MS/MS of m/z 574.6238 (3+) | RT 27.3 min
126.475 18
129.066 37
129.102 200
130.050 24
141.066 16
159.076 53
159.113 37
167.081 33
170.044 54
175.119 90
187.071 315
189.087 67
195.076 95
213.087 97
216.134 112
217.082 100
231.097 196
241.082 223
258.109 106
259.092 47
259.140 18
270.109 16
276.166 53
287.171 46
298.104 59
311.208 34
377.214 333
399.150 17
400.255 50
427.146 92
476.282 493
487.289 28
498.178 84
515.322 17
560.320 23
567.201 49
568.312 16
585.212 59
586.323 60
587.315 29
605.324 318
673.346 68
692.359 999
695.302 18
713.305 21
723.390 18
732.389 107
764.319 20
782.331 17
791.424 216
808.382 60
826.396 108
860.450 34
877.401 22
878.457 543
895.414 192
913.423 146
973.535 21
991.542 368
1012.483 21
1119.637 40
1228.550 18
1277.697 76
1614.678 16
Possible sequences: {"EEGEASKLSVSEVTTR": "99%"}
Modifications: none | Elemental formula: C70H120N20O30 | Monoisotopic mass: 1720.8479 Da | Matched intensity: 82% | Bonds covered: 12 of 15 | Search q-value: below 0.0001 | Source protein: Ribosome-associated complex subunit SSZ1 (SMACR_01370, A0A8S8ZW18) | Location: 116-131 | Taxon: Sordaria macrospora | Observed mass: 1720.850 Da
Interpreted peaks: y6 = 692.359; y8 = 878.457; y4 = 476.282; y9 = 991.542; y3 = 377.214; y5 = 605.324; EG internal = 187.071; b2-H2O = 241.082; y7 = 791.424; a2 = 231.097; b9-H2O = 913.423; SK internal = 216.134; b8-H2O = 826.396; y14++ = 732.389; GEA internal = 258.109; SE internal = 217.082; b4-H2O = 427.146; y1 = 175.119; b5-H2O = 498.178; y12 = 1277.697; SE-CO internal = 189.087; b6-H2O = 585.212; b3-H2O = 298.104; AS internal = 159.076; y2 = 276.166; ASKL internal = 400.255; b2 = 259.092; ASK internal = 287.171; y10 = 1119.637; y8-H2O = 860.450; y5-H2O = 587.315; y10++ = 560.320; b7-H2O = 713.305; y9-H2O = 973.535; y14-H2O++ = 723.390; y2-NH3 = 259.140; AS-H2O internal = 141.066

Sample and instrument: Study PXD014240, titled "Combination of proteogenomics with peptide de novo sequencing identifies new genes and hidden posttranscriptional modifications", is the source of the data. The sample is from Sordaria macrospora. The sample: strain: R19027 (wild type); genotype: wild type; genome: PRJNA391581; material: mycelium; time: 7 days; medium: BMM liquid medium; method: trypsin digestion, pH 8. enzyme=trypsin.